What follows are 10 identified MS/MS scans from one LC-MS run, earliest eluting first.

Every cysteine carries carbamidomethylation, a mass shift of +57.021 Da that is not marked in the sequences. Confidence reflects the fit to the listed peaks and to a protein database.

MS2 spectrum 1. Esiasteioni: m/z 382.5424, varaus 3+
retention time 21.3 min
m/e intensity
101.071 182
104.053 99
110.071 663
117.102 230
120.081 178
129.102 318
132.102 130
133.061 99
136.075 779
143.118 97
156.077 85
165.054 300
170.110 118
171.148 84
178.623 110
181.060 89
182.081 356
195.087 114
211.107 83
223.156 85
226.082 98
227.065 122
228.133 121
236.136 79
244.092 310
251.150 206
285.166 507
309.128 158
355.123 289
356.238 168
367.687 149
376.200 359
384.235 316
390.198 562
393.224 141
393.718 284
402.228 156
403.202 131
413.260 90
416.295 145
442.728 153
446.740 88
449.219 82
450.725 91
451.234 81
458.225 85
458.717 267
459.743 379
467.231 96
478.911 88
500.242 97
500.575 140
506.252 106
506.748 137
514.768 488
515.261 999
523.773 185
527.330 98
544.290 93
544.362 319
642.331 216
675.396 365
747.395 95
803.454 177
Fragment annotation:
101.071,immonium Q
104.053,immonium M
132.102,y1
211.107,b2-NH3
228.133,b2
393.718,y6-NH3²⁺
402.228,y6²⁺
413.260,QRK internal
416.295,y3
451.234,y7-NH3²⁺
459.743,y7²⁺
514.768,y8-H2O²⁺
515.261,y8-NH3²⁺
523.773,y8²⁺
527.330,y4-NH3
675.396,y5
803.454,y6
First choice: VQDQMQRKL
Confidence: high
Other contenders: n/a
Precursor mass error: +2.7 ppm
From protein: NudC domain-containing protein 2 (NUDCD2, Q8WVJ2)
Residues: 114-122
Observed mass: 1144.605 Da
Residues the ladder does not order: M5-Q6, R7-K8

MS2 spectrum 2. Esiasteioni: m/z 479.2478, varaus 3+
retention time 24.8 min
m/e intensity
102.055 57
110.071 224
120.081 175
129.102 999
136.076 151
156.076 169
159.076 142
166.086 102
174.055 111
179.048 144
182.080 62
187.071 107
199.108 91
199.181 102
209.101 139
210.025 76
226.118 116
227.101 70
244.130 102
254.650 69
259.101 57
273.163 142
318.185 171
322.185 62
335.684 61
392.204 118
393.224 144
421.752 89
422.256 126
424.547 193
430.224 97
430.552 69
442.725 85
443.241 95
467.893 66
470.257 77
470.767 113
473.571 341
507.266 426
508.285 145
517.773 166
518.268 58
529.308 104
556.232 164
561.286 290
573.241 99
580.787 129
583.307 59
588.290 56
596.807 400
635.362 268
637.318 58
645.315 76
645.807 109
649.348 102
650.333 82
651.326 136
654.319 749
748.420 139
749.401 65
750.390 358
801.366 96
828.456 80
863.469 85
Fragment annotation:
120.081,immonium F
159.076,AS internal
166.086,y1
187.071,DA internal
226.118,b2-H2O
227.101,b2-NH3
244.130,b2
259.101,SGN internal
318.185,y5²⁺
322.185,y2
393.224,y3
473.571,precursor-NH3³⁺
507.266,y4
517.773,y9²⁺
556.232,b6-NH3
561.286,y10²⁺
588.290,y11-NH3²⁺
596.807,y11²⁺
635.362,y5
645.315,y12-H2O²⁺
645.807,y12-NH3²⁺
654.319,y12²⁺
750.390,y6
801.366,b8
863.469,y7
First choice: KDASGNLDKNARF
Confidence: high
Other contenders: n/a
Precursor mass error: +0.0 ppm
From protein: Dedicator of cytokinesis protein 9 (DOCK9, Q9BZ29)
Residues: 534-546
Observed mass: 1434.722 Da
Residues the ladder does not order: G5-N6

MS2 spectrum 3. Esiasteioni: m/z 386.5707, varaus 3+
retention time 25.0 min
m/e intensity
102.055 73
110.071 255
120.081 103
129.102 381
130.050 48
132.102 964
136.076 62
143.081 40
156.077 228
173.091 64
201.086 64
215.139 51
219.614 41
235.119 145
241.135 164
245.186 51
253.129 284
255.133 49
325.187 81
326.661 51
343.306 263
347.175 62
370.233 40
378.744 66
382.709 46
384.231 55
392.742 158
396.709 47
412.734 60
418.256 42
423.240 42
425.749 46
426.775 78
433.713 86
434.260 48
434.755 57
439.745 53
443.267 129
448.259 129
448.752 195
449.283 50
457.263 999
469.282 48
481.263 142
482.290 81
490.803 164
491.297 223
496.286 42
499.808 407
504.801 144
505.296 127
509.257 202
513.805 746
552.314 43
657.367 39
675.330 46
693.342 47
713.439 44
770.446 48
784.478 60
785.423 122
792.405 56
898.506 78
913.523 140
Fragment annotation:
102.055,immonium E
120.081,b2-H2O²⁺
132.102,y1
143.081,AA internal
173.091,TA internal
201.086,AE internal
245.186,y2
384.231,b7-NH3²⁺
392.742,b7²⁺
448.259,b8-H2O²⁺
448.752,b8-NH3²⁺
457.263,b8²⁺
504.801,b9-H2O²⁺
505.296,b9-NH3²⁺
513.805,b9²⁺
713.439,b6
784.478,b7
913.523,b8
First choice: KQRKTAAELL
Confidence: fairly high
Other contenders: n/a
Precursor mass error: -2.2 ppm
From protein: Septin-6 (SEPTIN6, Q14141)
Residues: 397-406
Observed mass: 1156.690 Da
Residues the ladder does not order: K1-A6

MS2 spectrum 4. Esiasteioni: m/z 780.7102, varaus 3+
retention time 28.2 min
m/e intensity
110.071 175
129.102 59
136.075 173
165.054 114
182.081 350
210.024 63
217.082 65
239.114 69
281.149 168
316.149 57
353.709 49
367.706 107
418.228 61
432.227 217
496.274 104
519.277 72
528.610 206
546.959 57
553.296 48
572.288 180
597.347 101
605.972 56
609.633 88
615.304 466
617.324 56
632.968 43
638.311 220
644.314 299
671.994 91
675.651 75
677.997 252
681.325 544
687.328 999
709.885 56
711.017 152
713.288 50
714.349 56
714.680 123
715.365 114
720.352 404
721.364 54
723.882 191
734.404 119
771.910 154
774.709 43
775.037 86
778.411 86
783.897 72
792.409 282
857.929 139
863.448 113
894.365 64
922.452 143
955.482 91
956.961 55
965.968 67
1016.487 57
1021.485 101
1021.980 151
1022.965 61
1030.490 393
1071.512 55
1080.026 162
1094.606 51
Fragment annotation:
110.071,immonium H
136.075,immonium Y
182.081,y1
217.082,ES internal
281.149,y2
316.149,SEV internal
367.706,b6²⁺
432.227,b7²⁺
496.274,b8²⁺
553.296,b9²⁺
597.347,b5
617.324,b10²⁺
715.365,b12-NH3²⁺
723.882,b12²⁺
734.404,b6
774.709,precursor-H2O³⁺
775.037,precursor-NH3³⁺
783.897,b13-NH3²⁺
792.409,b13²⁺
857.929,b14²⁺
863.448,b7
894.365,y7
922.452,b15²⁺
956.961,b16-H2O²⁺
965.968,b16²⁺
1021.485,b17-H2O²⁺
1021.980,b17-NH3²⁺
1030.490,b17²⁺
1071.512,b18-NH3²⁺
1080.026,b18²⁺
First choice: RVQVNHEKNQNVHMESEVY
Confidence: high
Other contenders: n/a
Precursor mass error: +0.5 ppm
From protein: Hexokinase-1 (HK1, P19367)
Residues: 94-112
Observed mass: 2339.109 Da
Residues the ladder does not order: R1-N5, N11-V12

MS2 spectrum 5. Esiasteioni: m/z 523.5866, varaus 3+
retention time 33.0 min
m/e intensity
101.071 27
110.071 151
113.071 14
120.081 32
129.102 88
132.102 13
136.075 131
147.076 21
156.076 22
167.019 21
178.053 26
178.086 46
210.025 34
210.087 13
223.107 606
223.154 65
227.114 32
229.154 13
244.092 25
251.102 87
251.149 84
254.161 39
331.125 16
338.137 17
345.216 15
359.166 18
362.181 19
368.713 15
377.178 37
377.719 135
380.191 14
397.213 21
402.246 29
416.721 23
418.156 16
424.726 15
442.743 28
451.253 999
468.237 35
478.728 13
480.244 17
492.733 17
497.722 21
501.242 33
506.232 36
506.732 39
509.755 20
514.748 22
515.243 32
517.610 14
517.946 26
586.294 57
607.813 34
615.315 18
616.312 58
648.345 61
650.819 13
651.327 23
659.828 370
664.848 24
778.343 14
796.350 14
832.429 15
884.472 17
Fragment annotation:
101.071,immonium Q
120.081,immonium F
136.075,immonium Y
223.107,a2
244.092,QD internal
251.102,b2
254.161,PR internal
331.125,SQD internal
338.137,b3
362.181,y3-NH3
418.156,SSQD internal
442.743,y8-NH3²⁺
451.253,y8²⁺
616.312,y11²⁺
648.345,y6
650.819,y12-H2O²⁺
659.828,y12²⁺
884.472,y8-NH3
First choice: SYSSQDPRPATGRF
Confidence: fairly high
Other contenders: n/a
Precursor mass error: +0.0 ppm
From protein: DNA-dependent protein kinase catalytic subunit (PRKDC, P78527)
Residues: 2053-2066
Observed mass: 1567.738 Da
Residues the ladder does not order: S1-Y2, S4-D6, P7-R8, P9-F14

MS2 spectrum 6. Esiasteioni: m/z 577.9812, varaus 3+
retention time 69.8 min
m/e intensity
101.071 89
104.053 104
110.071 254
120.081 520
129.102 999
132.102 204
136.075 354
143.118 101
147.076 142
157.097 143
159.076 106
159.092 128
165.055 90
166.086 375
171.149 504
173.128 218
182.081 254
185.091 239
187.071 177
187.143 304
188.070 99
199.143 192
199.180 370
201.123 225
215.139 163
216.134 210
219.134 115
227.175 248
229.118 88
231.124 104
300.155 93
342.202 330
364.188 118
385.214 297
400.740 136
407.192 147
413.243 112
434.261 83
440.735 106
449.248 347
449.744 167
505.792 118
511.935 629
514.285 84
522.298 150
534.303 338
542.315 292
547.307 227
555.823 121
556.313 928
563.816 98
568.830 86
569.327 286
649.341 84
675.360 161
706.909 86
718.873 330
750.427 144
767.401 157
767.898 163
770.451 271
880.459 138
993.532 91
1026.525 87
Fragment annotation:
104.053,immonium M
132.102,y1
171.149,a2
199.143,b2
201.123,y2-H2O
219.134,y2
434.261,y4
511.935,y16³⁺
675.360,y14²⁺
718.873,y15²⁺
767.401,y16²⁺
767.898,y16²⁺ iso1
First choice: VVPSASAKAGVEAMSKSL
Confidence: fairly high
Other contenders: n/a
Precursor mass error: -1.1 ppm
From protein: 2,4-dienoyl-CoA reductase [(3E)-enoyl-CoA-producing], mitochondrial (DECR1, Q16698)
Residues: 207-224
Observed mass: 1730.922 Da
Residues the ladder does not order: A5-M14, S15-K16

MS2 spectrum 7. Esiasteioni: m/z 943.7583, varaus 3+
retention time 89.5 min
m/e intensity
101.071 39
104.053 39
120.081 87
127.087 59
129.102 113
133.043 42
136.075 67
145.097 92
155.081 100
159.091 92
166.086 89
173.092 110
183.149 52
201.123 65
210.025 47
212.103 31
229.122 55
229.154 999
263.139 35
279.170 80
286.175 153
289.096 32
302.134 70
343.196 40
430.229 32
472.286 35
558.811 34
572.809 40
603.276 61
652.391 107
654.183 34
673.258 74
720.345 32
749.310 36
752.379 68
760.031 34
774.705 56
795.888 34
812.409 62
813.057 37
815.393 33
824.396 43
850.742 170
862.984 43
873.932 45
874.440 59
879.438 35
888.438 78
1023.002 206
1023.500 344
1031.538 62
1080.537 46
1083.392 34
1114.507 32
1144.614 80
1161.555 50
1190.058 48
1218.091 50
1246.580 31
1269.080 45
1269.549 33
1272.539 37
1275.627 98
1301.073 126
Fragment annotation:
104.053,immonium M
133.043,immonium C(cam)
159.091,immonium W
212.103,GGP internal
229.154,y2
286.175,y3
289.096,CAG internal
343.196,y4
430.229,y5
572.809,b10²⁺
749.310,y8
752.379,b14²⁺
795.888,b15²⁺
815.393,b16-H2O²⁺
824.396,b16²⁺
873.932,b17²⁺
874.440,b17²⁺ iso1
1031.538,b9
1083.392,y11
1114.507,b21²⁺
1144.614,b10
1272.539,b25²⁺
1301.073,b26²⁺
First choice: WGTKIKDAMICAGASGVSSCM[+15.9949]GDSGGPL
Confidence: fairly high
Other contenders: n/a
Precursor mass error: -2.5 ppm
From protein: Chymotrypsinogen A (P00766)
Residues: 172-199
Observed mass: 2828.253 Da
Residues the ladder does not order: W1-M9, C11-A14, S18-C20, G22-D23, P27-L28

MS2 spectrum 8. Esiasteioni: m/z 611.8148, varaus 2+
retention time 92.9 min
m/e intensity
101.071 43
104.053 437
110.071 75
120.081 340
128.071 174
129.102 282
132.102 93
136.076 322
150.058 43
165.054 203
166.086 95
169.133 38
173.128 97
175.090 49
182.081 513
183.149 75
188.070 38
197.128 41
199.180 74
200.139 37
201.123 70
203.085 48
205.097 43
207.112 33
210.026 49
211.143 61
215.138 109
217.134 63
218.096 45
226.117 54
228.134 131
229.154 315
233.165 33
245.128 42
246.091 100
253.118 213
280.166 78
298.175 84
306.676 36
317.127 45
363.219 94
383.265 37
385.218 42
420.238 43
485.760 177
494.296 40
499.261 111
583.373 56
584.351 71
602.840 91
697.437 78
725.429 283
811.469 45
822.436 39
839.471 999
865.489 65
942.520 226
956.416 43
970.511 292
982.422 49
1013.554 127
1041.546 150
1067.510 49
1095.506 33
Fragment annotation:
104.053,immonium M
136.076,immonium Y
175.090,MA-CO internal
182.081,y1
200.139,NL-CO internal
203.085,MA internal
218.096,NM-CO internal
228.134,NL internal
246.091,NM internal
253.118,y2
306.676,b5²⁺
317.127,NMA internal
363.219,b6²⁺
385.218,b3
420.238,b7²⁺
485.760,b8²⁺
499.261,b4
697.437,a6
725.429,b6
839.471,b7
942.520,a8
970.511,b8
1013.554,a9
1041.546,b9
First choice: RLDNLLNMAY
Confidence: high
Other contenders: n/a
Precursor mass error: -2.1 ppm
Observed mass: 1221.615 Da
Residues the ladder does not order: R1-D3

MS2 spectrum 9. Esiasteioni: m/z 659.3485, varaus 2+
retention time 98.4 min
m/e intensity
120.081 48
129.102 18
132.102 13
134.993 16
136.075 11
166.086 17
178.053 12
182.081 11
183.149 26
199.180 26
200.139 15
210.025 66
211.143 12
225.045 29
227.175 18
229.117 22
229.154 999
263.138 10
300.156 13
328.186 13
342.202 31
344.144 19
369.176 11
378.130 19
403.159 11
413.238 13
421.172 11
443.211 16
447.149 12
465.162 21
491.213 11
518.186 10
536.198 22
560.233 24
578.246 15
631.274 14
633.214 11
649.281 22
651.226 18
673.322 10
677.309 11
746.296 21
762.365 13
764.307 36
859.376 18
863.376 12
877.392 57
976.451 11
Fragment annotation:
120.081,immonium F
132.102,y1
199.180,a2
211.143,y2-H2O
227.175,b2
229.117,LD internal
229.154,y2
300.156,LDA internal
328.186,DLV internal
342.202,b3
344.144,DDL internal
378.130,FDD internal
413.238,b4
421.172,DASF internal
443.211,DDLV internal
465.162,SFDD internal
491.213,FDDL internal
762.365,b7
859.376,b8-H2O
877.392,b8
First choice: ILDASFDDLVPL
Confidence: fairly high
Other contenders: n/a
Precursor mass error: -3.0 ppm
Observed mass: 1316.682 Da
Residues the ladder does not order: S5-D7, L9-V10

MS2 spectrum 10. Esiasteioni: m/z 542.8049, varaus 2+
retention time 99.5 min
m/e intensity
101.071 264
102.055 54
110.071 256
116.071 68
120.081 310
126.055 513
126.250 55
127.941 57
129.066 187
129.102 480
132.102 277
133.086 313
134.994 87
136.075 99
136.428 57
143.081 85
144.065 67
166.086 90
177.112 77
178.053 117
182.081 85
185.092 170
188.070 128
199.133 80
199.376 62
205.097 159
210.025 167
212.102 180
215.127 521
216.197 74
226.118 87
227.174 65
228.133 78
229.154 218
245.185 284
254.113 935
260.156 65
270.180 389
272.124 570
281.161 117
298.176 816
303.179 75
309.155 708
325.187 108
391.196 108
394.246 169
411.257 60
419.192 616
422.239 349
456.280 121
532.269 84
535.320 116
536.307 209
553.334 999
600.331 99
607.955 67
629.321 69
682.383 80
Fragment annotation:
101.071,immonium Q
116.071,a1
120.081,immonium F
132.102,y1
144.065,b1
227.174,y2-H2O
245.185,y2
254.113,b2-H2O
272.124,b2
309.155,PPN internal
325.187,PNL internal
391.196,a3
419.192,b3
422.239,LPPN internal
456.280,y4
536.307,y5-NH3
553.334,y5
First choice: [+42.0106]-TQFLPPNLL
Confidence: high
Other contenders: n/a
Precursor mass error: -1.1 ppm
From protein: U1 small nuclear ribonucleoprotein 70 kDa (SNRNP70, P08621)
Residues: 2-10
Observed mass: 1083.595 Da
Residues the ladder does not order: P6-N7

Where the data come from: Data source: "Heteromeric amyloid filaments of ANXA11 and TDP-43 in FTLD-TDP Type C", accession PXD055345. Source organism: Homo sapiens. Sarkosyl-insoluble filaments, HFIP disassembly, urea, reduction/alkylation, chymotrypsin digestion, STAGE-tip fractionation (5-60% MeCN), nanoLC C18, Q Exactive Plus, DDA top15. The sample: material: prefrontal cortex, sarkosyl-insoluble filament extract; clinical group: FTLD-TDP type C; extract: sarkosyl-insoluble, chymotrypsin digest; fraction: 2. Digestion: chymotrypsin. Recorded with HCD fragmentation (instrument: Q Exactive Plus).